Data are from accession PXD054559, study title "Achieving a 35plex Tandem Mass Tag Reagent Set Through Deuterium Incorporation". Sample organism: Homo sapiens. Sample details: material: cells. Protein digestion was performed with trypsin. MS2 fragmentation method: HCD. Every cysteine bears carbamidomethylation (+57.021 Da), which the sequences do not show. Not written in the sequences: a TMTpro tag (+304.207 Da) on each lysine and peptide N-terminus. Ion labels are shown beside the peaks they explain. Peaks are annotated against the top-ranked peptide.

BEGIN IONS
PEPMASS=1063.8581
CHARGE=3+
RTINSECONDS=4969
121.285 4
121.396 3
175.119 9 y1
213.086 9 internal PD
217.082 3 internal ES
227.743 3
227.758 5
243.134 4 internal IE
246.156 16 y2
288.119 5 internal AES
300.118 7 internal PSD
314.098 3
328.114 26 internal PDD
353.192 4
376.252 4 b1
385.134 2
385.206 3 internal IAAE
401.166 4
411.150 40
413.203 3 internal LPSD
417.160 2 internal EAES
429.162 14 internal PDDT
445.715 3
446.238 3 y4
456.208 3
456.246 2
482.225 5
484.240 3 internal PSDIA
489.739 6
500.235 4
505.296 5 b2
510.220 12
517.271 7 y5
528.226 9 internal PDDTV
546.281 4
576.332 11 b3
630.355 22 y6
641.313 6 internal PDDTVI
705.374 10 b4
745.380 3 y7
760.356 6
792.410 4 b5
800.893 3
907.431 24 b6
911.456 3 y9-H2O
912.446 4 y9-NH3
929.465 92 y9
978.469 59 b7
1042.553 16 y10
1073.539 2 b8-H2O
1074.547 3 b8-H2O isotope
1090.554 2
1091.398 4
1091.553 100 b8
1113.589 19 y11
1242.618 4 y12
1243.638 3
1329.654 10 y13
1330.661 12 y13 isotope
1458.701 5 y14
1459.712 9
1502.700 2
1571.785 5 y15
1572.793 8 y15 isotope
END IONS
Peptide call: AEAESDALPDDTVIESEALPSDIAAEAR - 0.99
Modifications: only the fixed ones
Calculated monoisotopic mass: 3188.5533 Da
Precursor mass error: -0.3 ppm
Intensity explained: 80%
Bond coverage: 21 of 27
Source protein: ATP-dependent RNA helicase DDX24 (DDX24, Q9GZR7)
Residues: 291-318
Measured neutral mass: 3188.552 Da
Residues whose order the peaks leave open: P9-V13, P20-S21, A25-E26